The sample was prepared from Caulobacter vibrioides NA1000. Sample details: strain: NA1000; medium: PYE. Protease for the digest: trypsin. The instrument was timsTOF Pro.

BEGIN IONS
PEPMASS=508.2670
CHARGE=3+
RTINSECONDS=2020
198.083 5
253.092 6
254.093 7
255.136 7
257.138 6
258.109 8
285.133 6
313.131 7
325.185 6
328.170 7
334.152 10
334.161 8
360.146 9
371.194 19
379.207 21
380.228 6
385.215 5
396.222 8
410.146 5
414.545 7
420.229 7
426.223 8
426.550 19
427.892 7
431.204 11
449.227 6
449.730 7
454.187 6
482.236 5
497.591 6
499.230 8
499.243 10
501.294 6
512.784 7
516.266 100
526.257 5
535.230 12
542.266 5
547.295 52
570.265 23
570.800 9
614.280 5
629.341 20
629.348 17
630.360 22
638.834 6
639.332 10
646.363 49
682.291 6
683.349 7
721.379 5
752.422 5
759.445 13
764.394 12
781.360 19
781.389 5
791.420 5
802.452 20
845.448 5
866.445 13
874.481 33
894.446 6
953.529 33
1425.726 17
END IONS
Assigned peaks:
- y3 +FGR, 379.207
- y4 +H, 516.266
- y5 +L, 629.348
- y8 +PNI, 953.529
- y9^2 +A, 512.784
- y11^2 +HD, 638.834
- y11^3, 426.223
- b4, 499.230
- b5 +A, 570.265
- b6^2 +P, 334.161
- b7 +N, 781.360
- b8 +I, 894.446
- y4-17, 499.243
- y7-17^2, 420.229
- a5, 542.266
- a8, 866.445
- int PNI, 325.185
- int APNI, 396.222
Hits:
- VFHDAPNILHFGR 0.99
Formula: C71H103N21O17
Theoretical neutral mass: 1521.7841 Da
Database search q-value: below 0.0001
Protein's organism: Caulobacter vibrioides
Observed mass: 1521.779 Da
Order not fixed by the main ion series: V1-F2, H3-D4, F11-R13